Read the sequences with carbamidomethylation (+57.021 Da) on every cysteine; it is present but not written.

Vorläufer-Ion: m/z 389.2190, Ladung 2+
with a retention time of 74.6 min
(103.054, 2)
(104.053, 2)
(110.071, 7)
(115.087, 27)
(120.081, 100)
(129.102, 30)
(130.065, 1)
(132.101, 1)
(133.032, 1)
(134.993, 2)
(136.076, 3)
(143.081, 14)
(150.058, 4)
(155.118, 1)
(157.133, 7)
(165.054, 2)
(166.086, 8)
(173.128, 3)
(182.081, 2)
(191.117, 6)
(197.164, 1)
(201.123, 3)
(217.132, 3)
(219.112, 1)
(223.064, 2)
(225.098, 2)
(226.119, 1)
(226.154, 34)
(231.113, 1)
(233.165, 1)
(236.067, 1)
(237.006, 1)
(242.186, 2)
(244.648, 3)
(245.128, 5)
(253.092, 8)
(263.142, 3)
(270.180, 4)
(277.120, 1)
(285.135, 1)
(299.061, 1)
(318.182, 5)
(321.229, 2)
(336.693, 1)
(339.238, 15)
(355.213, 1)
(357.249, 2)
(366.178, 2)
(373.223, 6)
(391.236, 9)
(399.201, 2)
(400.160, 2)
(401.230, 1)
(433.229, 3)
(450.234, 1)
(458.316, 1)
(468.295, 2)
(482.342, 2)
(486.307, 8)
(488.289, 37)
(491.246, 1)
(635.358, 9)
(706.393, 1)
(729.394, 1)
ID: AAFPKLM
ID confidence: confident, 99%
Modifications: none | Formula: C37H60N8O8S | Monoisotopic mass: 776.4255 Da | Cleavages seen: 6 of 6 | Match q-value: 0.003 | From protein: Coatomer subunit delta (ARCN1, P48444) | Precursor neutral mass: 776.423 Da | Cleavage: one end was not made by the enzyme
Labelled peaks: {"immonium M": 104.053, "a2": 115.087, "immonium F": 120.081, "b2": 143.081, "y1": 150.058, "int. AF-CO": 191.117, "int. FP-CO": 217.132, "int. AF": 219.112, "int. PK": 226.154, "int. KL": 242.186, "y4²⁺": 244.648, "int. FP": 245.128, "y2": 263.142, "y5²⁺": 318.182, "int. PKL": 339.238, "y3-H2O": 373.223, "y3": 391.236, "int. FPKL": 486.307, "y4": 488.289, "y5": 635.358, "y6": 706.393}

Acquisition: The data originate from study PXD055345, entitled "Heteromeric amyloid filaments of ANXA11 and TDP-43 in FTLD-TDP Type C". The sample was sourced from Homo sapiens. Digest: chymotrypsin. These are HCD spectra acquired on Q Exactive Plus.